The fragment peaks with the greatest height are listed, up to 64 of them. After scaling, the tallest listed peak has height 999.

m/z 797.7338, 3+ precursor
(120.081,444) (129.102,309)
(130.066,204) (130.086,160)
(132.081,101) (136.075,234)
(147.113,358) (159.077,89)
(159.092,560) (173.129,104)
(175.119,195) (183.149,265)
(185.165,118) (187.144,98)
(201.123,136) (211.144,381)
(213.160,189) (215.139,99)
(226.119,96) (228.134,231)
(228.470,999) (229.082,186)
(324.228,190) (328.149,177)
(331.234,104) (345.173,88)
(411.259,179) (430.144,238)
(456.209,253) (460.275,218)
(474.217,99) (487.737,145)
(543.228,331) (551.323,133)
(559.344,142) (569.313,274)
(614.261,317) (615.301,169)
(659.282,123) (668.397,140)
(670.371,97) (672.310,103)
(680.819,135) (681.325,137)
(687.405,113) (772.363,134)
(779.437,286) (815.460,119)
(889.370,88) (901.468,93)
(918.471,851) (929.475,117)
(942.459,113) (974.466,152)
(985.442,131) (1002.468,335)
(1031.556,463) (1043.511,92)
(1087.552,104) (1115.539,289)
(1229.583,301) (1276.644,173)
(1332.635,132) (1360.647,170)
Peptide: WTEDRNSLLNMICQQVEAIK
ID confidence: firm
Modifications: none
Calculated mass: 2390.1723 Da
Bonds covered: 12 of 19
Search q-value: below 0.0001
Observed mass: 2390.180 Da
Fragment annotation: y8 918.47; imm(W) 159.09; y9 1031.56; y1 147.11; b8 1002.47; y1-H2O 129.10; b10 1229.58; b9 1115.54; y4 460.28; y11 1276.64; b11 1360.65; b10++ 615.30; y1-NH3 130.09; a8 974.47; y5 559.34; b11++ M+1 681.33; b11++ 680.82; a11 1332.64; b8-NH3 985.44; y7 815.46; y6 687.41; a9 1087.55; y3 331.23; b11-NH3++ 672.31; y6-NH3 670.37; y18-H2O++ 1043.51; b7 889.37

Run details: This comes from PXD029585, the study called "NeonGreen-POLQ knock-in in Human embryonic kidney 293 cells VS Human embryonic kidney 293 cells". The sample derives from Homo sapiens. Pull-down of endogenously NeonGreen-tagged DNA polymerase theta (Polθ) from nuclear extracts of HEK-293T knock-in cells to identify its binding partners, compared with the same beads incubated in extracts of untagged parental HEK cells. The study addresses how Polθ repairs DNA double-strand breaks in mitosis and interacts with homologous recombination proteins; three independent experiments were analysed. Recorded for this sample: strain: HEK-293T; material: nuclear extract; extract: mNeonGreen-Trap immunoprecipitation. Proteolysis: trypsin. MS/MS on Orbitrap Exploris 480, fragmentation by HCD.